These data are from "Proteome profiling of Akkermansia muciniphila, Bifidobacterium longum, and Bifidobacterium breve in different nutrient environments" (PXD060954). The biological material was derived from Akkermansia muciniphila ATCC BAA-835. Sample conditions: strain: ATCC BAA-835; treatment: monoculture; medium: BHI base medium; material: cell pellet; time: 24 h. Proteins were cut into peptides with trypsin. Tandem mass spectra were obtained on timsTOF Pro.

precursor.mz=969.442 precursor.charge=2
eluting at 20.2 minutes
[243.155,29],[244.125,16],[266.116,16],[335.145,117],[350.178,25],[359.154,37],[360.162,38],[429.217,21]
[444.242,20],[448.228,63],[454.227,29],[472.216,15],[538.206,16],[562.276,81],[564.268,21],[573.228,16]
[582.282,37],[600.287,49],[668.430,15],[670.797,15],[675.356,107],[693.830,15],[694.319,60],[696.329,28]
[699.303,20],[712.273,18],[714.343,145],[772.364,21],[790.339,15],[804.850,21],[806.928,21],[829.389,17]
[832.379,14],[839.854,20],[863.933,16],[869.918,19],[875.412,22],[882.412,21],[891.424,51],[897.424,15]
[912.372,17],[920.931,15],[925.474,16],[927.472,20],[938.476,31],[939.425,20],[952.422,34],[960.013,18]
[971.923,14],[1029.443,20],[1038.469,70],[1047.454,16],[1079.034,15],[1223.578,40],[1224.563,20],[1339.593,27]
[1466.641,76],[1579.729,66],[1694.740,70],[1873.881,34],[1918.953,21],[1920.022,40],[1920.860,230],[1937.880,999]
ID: GSVDIQNWM[+15.9949]TDLNLC[+57.0215]R
Certainty: near certain
PTMs: oxidation on M9 and carbamidomethylation on C15; Monoisotopic mass: 1936.8771 Da; Cleavages seen: 12 of 15; Protein match: DUF6268 domain-containing protein (Amuc_1434, B2UKY3); Residues: 83-98; Species: Akkermansia muciniphila; Order taken from the database: G1-S2, T10-D11, C15-R16
Annotation: b3 = 244.125 | y2 = 335.145 | b4 = 359.154 | y3 = 448.228 | b5-18 = 454.227 | y4 = 562.276 | b6-18 = 582.282 | b6 = 600.287 | y5 = 675.356 | b7-18 = 696.329 | b7 = 714.343 | y6-18 = 772.364 | b8-18 = 882.412 | y7 = 891.424 | y14^2+ = 897.424 | b9-18 = 1029.443 | y8 = 1038.469 | b9 = 1047.454 | y9 = 1224.563 | y11 = 1466.641 | y12 = 1579.729 | y13 = 1694.740 | prec = 1937.880